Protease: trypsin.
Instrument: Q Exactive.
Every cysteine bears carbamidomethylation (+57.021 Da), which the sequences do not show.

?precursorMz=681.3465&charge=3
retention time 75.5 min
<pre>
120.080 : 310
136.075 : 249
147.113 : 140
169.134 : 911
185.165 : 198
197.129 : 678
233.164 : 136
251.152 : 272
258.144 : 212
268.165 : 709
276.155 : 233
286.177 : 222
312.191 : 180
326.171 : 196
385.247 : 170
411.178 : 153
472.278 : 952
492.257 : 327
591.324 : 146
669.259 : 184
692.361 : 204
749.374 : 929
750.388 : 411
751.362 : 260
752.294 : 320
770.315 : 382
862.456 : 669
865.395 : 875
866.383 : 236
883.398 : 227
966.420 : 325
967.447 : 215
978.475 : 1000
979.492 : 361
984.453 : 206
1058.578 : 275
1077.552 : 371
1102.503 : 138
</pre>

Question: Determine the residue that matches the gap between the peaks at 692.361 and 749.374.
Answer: The step is 57.013; glycine (G) has residue mass 57.021 and matches it.

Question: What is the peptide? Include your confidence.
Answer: IHCEETLTPVIGGYPVEK (confidence 99%)

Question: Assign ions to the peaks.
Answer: y1+ (147.11), y2+ (276.16), y4+ (472.28), y6+ (692.36), y7+ (749.37), y8+ (862.46), y10+ (1058.58), b2+ (251.15), b3+ (411.18), b5+ (669.26), b6+ (770.32), b7+ (883.40), b8+ (984.45), y2-H2O+ (258.14), b6-H2O+ (752.29), b7-H2O+ (865.40), b8-H2O+ (966.42), int. PV-CO (169.13), int. PV (197.13), int. LTP (312.19), int. PVE (326.17), immonium Y (136.08)

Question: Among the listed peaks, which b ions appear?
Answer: b2, b3, b5, b6, b7 and b8.

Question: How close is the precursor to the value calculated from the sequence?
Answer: The mass error is -0.7 ppm, as the calculated m/z is 681.3470.

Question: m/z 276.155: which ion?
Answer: The signal at m/z 276.155 corresponds to y2+, namely the last 2 residues (EK), charge 1+.